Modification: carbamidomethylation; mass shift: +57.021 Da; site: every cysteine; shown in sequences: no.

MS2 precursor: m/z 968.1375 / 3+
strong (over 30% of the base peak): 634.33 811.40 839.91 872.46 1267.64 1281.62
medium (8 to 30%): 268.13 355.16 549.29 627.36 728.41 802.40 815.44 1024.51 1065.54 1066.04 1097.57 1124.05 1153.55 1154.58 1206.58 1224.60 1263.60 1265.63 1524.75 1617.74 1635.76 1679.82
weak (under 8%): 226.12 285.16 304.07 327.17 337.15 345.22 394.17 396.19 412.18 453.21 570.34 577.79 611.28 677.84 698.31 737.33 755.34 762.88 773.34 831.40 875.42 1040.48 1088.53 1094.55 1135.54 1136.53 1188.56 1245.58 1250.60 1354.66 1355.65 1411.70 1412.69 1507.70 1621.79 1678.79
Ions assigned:
y3	345.22
y5	570.34
y6	627.36
y7	728.41
y8	815.44
y9	872.46
y11	1097.57
y11++	549.29
y12	1154.58
y12++	577.79
y13	1267.64
y13++	634.33
y14	1354.66
y14++	677.84
y15	1411.70
y16	1524.75
y16++	762.88
y17	1621.79
y17++	811.40
y18	1678.79
y18++	839.91
y19++	875.42
y23++	1065.54
b10	773.34
b13	1040.48
b14	1153.55
b15	1224.60
b16	1281.62
b20	1635.76
y13-NH3	1250.60
y16-NH3	1507.70
y17-H2O++	802.40
y18-NH3++	831.40
b6-H2O	453.21
b8-H2O	611.28
b9-H2O	698.31
b10-H2O	755.34
b14-H2O	1135.54
b15-H2O	1206.58
b16-H2O	1263.60
b20-H2O	1617.74
int. PQ	226.12
int. GPP[+15.9949]	268.13
int. SGPP[+15.9949]	355.16
int. P[+15.9949]GPQ	396.19
y23++ isotope	1066.04
Candidates:
* GPTGSAGTSGPP[+15.9949]GLAGPP[+15.9949]GSP[+15.9949]GPQGSTGPQGIR 70%
Neutral mass: 2901.391 Da

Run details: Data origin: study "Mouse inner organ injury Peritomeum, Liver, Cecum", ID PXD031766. The sample originates from Mus musculus. Sample conditions: strain: C57BL/6J; genotype: wild type; material: peritoneum; site: original labeled patch; treatment: surface matrix labeling with NHS-biotin and distant injury; time: 24 hours post injury; extract: streptavidin pulldown of biotin-labeled matrix. Cleavage enzyme: trypsin. Tandem mass spectra were obtained on Q Exactive HF by means of HCD fragmentation.